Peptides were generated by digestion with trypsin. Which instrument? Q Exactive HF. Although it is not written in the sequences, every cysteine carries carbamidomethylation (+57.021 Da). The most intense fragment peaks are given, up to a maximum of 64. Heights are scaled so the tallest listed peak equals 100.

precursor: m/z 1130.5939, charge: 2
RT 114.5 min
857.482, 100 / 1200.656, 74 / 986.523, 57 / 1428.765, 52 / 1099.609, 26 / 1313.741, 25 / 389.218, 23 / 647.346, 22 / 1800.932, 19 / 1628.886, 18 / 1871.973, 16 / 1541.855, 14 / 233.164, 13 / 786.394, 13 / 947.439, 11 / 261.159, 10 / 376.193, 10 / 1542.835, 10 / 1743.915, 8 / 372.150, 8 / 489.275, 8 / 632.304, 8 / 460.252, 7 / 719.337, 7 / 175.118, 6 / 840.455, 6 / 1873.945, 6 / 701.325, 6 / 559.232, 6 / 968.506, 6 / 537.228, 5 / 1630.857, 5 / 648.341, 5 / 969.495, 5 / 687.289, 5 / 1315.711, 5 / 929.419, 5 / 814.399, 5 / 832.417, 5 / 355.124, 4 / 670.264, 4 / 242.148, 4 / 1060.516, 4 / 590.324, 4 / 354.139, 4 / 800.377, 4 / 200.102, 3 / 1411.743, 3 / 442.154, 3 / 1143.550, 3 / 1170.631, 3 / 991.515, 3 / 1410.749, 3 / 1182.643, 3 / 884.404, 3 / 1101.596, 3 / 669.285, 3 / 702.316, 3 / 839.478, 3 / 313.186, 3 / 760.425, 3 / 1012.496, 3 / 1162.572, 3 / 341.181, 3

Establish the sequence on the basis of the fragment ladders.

Precursor: m/z 1130.5939; charge: 2+; neutral mass: 2259.173 Da.

y fragments, read from the C-terminus, starting with one water and one proton (19.018):
y1 175.118: +156.100 = R
y3 376.193: +201.075 = a gap (could be N + S, in either order)
y4 489.275: +113.082 = L/I
y5 590.324: +101.049 = T
y6 647.346: +57.022 = G
y7 760.425: +113.079 = L/I
y8 857.482: +97.057 = P
y9 986.523: +129.041 = E
y10 1099.609: +113.086 = L/I
y11 1200.656: +101.047 = T
y12 1313.741: +113.085 = L/I
y13 1428.765: +115.024 = D
y14 1541.855: +113.090 = L/I
y15 1628.886: +87.031 = S
y16 1743.915: +115.029 = D
y17 1800.932: +57.017 = G
y18 1871.973: +71.041 = A
From: last y ion; to: whole peptide (MH+); difference: 388.21 = an unassigned stretch

Here is the b series, read from the N-terminus and starting from a proton (1.007):
b2 261.159: +260.152 = a gap (could be F + L/I, in either order)
b3 389.218: +128.059 = Q
b4 460.252: +71.034 = A
b6 632.304: +172.052 = a gap (could be D + G, in either order)
b7 719.337: +87.033 = S
b8 832.417: +113.080 = L/I
b9 947.439: +115.022 = D

Sequence with mass gaps: [260.152]QAGDSLDLTLEPLGTL[201.075]R. L stands for leucine or isoleucine, which have the same mass.

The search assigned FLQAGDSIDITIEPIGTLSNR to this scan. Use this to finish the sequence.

FL accounts for the 260.152 gap (calc. 260.152).
SN accounts for the 201.075 gap (calc. 201.075).
The peptide's calculated mass is 2259.175 Da.

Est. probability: 99%
Assigned peaks:
m/z 175.118: y1
m/z 200.102: internal QA
m/z 233.164: a2
m/z 242.148: internal LQ
m/z 261.159: b2
m/z 313.186: internal LQA
m/z 372.150: internal QAGD
m/z 376.193: y3
m/z 389.218: b3
m/z 460.252: b4
m/z 489.275: y4
m/z 590.324: y5
m/z 632.304: b6
m/z 647.346: y6
m/z 701.325: b7-H2O
m/z 719.337: b7
m/z 760.425: y7
m/z 832.417: b8
m/z 839.478: y8-H2O
m/z 840.455: y8-NH3
m/z 857.482: y8
m/z 947.439: b9
m/z 968.506: y9-H2O
m/z 969.495: y9-NH3
m/z 986.523: y9
m/z 991.515: y19-H2O^2+
m/z 1099.609: y10
m/z 1182.643: y11-H2O
m/z 1200.656: y11
m/z 1313.741: y12
m/z 1410.749: y13-H2O
m/z 1411.743: y13-NH3
m/z 1428.765: y13
m/z 1541.855: y14
m/z 1628.886: y15
m/z 1743.915: y16
m/z 1800.932: y17
m/z 1871.973: y18